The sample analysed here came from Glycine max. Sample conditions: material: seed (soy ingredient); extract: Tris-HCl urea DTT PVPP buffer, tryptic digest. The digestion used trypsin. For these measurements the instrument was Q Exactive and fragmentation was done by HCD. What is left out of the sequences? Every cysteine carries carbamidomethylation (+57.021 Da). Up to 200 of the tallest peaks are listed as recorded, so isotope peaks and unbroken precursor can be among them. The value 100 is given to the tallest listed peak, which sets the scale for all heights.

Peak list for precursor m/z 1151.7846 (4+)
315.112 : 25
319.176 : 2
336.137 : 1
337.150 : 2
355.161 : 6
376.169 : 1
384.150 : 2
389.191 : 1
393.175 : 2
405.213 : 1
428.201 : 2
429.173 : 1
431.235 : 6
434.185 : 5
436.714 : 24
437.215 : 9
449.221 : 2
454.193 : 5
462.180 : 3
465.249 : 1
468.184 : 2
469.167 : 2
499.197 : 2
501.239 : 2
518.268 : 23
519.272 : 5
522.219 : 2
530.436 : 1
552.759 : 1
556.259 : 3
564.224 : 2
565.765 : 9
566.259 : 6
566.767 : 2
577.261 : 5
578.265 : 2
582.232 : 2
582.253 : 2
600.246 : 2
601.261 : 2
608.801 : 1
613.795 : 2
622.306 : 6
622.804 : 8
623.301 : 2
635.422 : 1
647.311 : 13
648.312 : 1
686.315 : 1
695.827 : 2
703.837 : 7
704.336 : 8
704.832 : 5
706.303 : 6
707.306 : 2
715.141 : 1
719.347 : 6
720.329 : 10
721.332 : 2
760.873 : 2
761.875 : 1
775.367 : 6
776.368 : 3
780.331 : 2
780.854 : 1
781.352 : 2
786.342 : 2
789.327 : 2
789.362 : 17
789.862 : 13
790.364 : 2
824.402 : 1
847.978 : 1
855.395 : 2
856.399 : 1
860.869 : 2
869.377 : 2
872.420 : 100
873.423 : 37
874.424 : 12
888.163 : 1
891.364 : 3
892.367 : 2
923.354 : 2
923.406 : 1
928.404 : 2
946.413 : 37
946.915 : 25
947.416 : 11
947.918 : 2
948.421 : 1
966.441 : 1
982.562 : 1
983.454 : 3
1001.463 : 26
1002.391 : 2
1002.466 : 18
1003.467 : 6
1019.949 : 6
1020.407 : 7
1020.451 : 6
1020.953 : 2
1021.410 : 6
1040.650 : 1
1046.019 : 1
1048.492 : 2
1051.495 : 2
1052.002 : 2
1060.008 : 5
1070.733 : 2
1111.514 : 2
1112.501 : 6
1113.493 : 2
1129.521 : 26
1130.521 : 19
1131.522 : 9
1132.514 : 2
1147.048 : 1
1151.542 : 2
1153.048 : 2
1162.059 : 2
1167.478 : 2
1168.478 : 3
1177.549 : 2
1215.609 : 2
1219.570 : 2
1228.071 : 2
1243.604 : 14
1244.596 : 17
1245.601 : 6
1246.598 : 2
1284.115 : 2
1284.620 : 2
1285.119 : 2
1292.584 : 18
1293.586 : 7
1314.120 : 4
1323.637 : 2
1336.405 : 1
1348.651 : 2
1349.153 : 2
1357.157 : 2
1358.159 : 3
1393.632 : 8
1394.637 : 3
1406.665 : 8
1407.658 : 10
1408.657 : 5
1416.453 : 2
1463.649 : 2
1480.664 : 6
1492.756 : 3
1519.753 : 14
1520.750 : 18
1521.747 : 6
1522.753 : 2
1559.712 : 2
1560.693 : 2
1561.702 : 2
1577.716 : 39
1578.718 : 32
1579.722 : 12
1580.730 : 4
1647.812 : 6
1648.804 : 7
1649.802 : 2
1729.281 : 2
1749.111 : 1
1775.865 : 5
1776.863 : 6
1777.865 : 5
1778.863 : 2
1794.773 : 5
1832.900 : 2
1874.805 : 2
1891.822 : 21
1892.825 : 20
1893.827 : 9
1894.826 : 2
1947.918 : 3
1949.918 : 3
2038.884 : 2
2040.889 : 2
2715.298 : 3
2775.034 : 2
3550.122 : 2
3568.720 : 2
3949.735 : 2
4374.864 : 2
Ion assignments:
431.24  y3 +QQR
518.27  y4 +S
647.31  y5 +E
775.37  y6 +Q
872.42  y7 +P
436.71  y7(2+)
1129.52  y9 +QE
1292.58  y10 +Y
1393.63  y11 +T
1480.66  y12 +S
1577.72  y13 +P
789.36  y13(2+)
869.38  y14(2+) +C
1794.77  y15 +G
1891.82  y16 +P
946.41  y16(2+)
2038.88  y17 +F
1019.95  y17(2+)
719.35  b6
501.24  b9(2+) +GPQ
565.77  b10(2+) +E
1243.60  b11 +I
622.31  b11(2+)
1406.67  b12 +Y
703.84  b12(2+)
1519.75  b13 +I
1647.81  b14 +Q
824.40  b14(2+)
1775.87  b15 +Q
1832.90  b16 +G
1947.92  b17 +N[Deamidated]
1357.16  b24(2+)
1111.51  y9-H2O
556.26  y9-H2O(2+)
1463.65  y12-NH3
1559.71  y13-H2O
1560.69  y13-NH3
780.85  y13-NH3(2+)
860.87  y14-NH3(2+)
1874.81  y16-NH3
1112.50  b10-H2O
613.80  b11-NH3(2+)
1348.65  b24-NH3(2+)
1215.61  a11
315.11  int. PGC
336.14  int. FGM
337.15  int. PQE-H2O
355.16  int. PQE
393.18  int. TYQ
405.21  int. YIQ
429.17  int. QQGN[Deamidated]
449.22  int. IFGM
462.18  int. FPGC
499.20  int. PGCPS
522.22  int. TYQE
577.26  int. PSTYQ
600.25  int. PGCPST
706.30  int. PSTYQE
437.22  y7(2+) isotope
519.27  y4 isotope
578.27  int. PSTYQ isotope
622.80  b11(2+) isotope
623.30  b11(2+) 2nd isotope
648.31  y5 isotope
704.34  b12(2+) isotope
704.83  b12(2+) 2nd isotope
707.31  int. PSTYQE isotope
776.37  y6 isotope
781.35  y13-NH3(2+) isotope
789.86  y13(2+) isotope
790.36  y13(2+) 2nd isotope
873.42  y7 isotope
874.42  y7 2nd isotope
946.92  y16(2+) isotope
947.42  y16(2+) 2nd isotope
947.92  y16(2+) 3rd isotope
1020.45  y17(2+) isotope
1020.95  y17(2+) 2nd isotope
1130.52  y9 isotope
1131.52  y9 2nd isotope
1244.60  b11 isotope
1245.60  b11 2nd isotope
1246.60  b11 3rd isotope
1293.59  y10 isotope
1349.15  b24-NH3(2+) isotope
1394.64  y11 isotope
1407.66  b12 isotope
1408.66  b12 2nd isotope
1520.75  b13 isotope
1521.75  b13 2nd isotope
1522.75  b13 3rd isotope
1561.70  y13-NH3 isotope
1578.72  y13 isotope
1579.72  y13 2nd isotope
1580.73  y13 3rd isotope
1648.80  b14 isotope
1649.80  b14 2nd isotope
1776.86  b15 isotope
1777.87  b15 2nd isotope
1778.86  b15 3rd isotope
1892.83  y16 isotope
1893.83  y16 2nd isotope
1894.83  y16 3rd isotope
Hits: {"RPSYTNGPQEIYIQQGN[Deamidated]GIFGMIFPGCPSTYQEPQESQQR": "85%"}
Mods: deamidation on N17
Molecular formula: C201H299N55O66S2
Calculated mass: 4603.1173 Da
Mass error: -1.7 ppm
Explained intensity: 79%
Bonds covered: 24 of 39
Measured neutral mass: 4603.109 Da
Stretches of unproven order: R1-N6, G7-Q9, G18-I23, Q32-E33, Q38-R40